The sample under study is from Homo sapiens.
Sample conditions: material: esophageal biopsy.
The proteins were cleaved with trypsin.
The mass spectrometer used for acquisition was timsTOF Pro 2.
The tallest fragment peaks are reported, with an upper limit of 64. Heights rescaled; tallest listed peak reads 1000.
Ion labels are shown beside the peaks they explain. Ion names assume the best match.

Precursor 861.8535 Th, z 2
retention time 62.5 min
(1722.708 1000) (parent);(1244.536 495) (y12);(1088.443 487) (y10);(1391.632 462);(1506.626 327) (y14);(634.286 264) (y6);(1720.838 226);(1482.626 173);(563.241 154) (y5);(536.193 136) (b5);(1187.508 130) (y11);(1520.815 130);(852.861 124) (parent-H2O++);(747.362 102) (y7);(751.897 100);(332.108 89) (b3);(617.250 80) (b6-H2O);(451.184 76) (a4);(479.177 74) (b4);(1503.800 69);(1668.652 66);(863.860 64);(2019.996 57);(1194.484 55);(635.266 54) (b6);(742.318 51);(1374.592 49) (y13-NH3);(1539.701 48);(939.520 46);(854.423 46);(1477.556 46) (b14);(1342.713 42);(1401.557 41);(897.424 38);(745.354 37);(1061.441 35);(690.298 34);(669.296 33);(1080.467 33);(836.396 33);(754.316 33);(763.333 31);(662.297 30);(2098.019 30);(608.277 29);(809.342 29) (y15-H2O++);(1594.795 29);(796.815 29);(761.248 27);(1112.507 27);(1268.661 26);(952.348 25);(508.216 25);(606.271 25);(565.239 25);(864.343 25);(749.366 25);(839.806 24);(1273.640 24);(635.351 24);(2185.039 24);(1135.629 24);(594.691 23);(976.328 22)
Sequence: SEDFGVN[-17.0265]EDLADSDAR
Est. probability: 70%
Alternative assignments: anything else (prob. 30%)
Precursor neutral mass: 1721.692 Da